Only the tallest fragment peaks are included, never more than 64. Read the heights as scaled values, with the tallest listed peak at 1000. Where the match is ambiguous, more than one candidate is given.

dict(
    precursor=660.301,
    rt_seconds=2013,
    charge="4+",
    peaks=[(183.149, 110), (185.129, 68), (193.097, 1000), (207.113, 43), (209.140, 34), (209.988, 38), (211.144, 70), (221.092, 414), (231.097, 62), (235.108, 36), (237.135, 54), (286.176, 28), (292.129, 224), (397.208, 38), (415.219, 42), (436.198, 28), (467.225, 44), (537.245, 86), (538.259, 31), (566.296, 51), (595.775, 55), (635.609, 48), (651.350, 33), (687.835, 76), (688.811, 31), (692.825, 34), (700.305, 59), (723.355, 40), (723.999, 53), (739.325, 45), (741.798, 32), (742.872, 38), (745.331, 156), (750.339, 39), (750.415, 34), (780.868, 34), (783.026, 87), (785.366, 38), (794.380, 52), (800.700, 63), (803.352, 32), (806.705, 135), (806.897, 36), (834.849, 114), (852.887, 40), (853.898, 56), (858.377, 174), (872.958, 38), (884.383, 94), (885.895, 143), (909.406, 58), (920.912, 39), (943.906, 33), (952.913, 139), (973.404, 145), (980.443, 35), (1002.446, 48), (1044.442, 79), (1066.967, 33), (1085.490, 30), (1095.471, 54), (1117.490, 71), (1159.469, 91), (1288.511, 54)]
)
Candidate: GYAITEVHVSVGHEDAN[Deamidated]GTYTM[Oxidation]NR
Confidence: very high
Modified residues: deamidation on N17 and oxidation on M22; Molecular formula: C111H168N32O41S; Explained intensity: 76%; Protein: OsmC family peroxiredoxin (H16_B0150, Q0K4W8); Protein positions: 66-89; Species: Cupriavidus necator; Observed mass: 2637.175 Da; Residues the ladder does not order: G1-Y2, S10-V11, G12-H13, G18-T19, M22-R24
Ions assigned:
internal AI	185.129
a2	193.097
internal YA-CO	207.113
internal VH-CO	209.140
b2	221.092
internal TE	231.097
internal YA	235.108
internal VH	237.135
internal AIT	286.176
b3	292.129
internal AITE	415.219
y3	436.198
internal TEVH	467.225
y4	537.245
y17^3	635.609
y5	700.305
y13^2	741.798
y20^3	745.331
y21^3	783.026
y7-CH4SO	794.380
y22^3	806.705
y15^2	834.849
y7	858.377
y16^2	884.383
y8-CH4SO	909.406
y17-CH4SO^2	920.912
y17-H2O^2	943.906
y17^2	952.913
y8	973.404
y9-CH4SO	980.443
y18^2	1002.446
y9	1044.442
y19^2	1066.967
y20-CH4SO^2	1085.490
y10-CH4SO	1095.471
y20^2	1117.490
y10	1159.469
y11	1288.511

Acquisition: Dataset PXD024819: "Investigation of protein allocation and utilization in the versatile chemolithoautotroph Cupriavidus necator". The sample originates from Cupriavidus necator H16. Experimental condition: strain: H16 (DSM 428); genome: GCA_000009285.2; material: whole cells; setting: chemostat steady state; medium: minimal medium, ammonium limitation (fructose carbon source); dilution rate: 0.25 per hour. Proteins were cut into peptides with trypsin. How were the spectra acquired? On Q Exactive HF, using HCD.